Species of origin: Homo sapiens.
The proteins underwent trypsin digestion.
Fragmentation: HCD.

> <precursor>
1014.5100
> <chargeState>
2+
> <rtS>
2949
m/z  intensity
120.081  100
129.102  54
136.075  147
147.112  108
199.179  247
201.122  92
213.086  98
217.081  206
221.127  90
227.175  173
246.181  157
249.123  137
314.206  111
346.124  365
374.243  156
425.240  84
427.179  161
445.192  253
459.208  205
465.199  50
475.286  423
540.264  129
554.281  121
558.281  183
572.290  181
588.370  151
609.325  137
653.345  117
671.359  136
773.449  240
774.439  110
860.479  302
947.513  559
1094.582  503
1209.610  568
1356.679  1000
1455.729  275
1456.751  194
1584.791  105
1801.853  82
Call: LLSEEVFDFSSGQITQVK at M+1 - fairly high, 90%
Modified residues: none
Molecular formula: C91H143N21O31
Monoisotopic mass: 2026.0259 Da
Share of listed intensity explained: 82%
Protein: Exportin-1 (XPO1, O14980)
Species: Homo sapiens
Peak annotations:
- immonium F, 120.08
- y1-H2O, 129.10
- y1, 147.11
- a2, 199.18
- LS internal, 201.12
- SE internal, 217.08
- b2, 227.18
- y2, 246.18
- b3, 314.21
- SEE internal, 346.12
- y3, 374.24
- b4-H2O, 425.24
- SEEV internal, 445.19
- LSEE internal, 459.21
- y4, 475.29
- b5-H2O, 554.28
- b5, 572.29
- y5, 588.37
- b6-H2O, 653.35
- b6, 671.36
- y7, 773.45
- y8, 860.48
- y9, 947.51
- y10, 1094.58
- y11, 1209.61
- y12, 1356.68
- y13, 1455.73
- y14, 1584.79